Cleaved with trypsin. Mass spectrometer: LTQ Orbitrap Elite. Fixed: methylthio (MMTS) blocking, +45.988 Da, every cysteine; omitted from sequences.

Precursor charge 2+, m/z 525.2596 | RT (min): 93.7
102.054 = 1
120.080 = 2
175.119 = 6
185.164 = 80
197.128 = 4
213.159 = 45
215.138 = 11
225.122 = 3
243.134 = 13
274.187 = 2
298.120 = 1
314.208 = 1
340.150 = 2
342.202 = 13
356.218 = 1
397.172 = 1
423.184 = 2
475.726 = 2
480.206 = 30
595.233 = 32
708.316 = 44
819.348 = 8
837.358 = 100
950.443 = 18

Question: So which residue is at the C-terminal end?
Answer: R = arginine.

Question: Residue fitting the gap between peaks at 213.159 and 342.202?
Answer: The gap equals 129.043 and corresponds to glutamate (E), which has a residue mass of 129.043.

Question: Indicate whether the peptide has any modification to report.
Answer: No, nothing to report.

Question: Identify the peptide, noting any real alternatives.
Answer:
1. VLELDGCVR (confidence 0.99)

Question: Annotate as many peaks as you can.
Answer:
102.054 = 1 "imm E"
120.080 = 2 "unassigned"
175.119 = 6 "y1"
185.164 = 80 "a2"
197.128 = 4 "unassigned"
213.159 = 45 "b2"
215.138 = 11 "int. LE-CO"
225.122 = 3 "int. LE-H2O"
243.134 = 13 "int. LE"
274.187 = 2 "y2"
298.120 = 1 "y5(2+)"
314.208 = 1 "a3"
340.150 = 2 "unassigned"
342.202 = 13 "b3"
356.218 = 1 "int. LEL"
397.172 = 1 "unassigned"
423.184 = 2 "y3"
475.726 = 2 "y8(2+)"
480.206 = 30 "y4"
595.233 = 32 "y5"
708.316 = 44 "y6"
819.348 = 8 "y7-H2O"
837.358 = 100 "y7"
950.443 = 18 "y8"

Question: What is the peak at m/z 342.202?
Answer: For m/z 342.202, the assignment is b3: the first 3 residues (VLE), charge 1+.

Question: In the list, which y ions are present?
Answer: y1, y2, y3, y4, y5, y6, y7 and y8.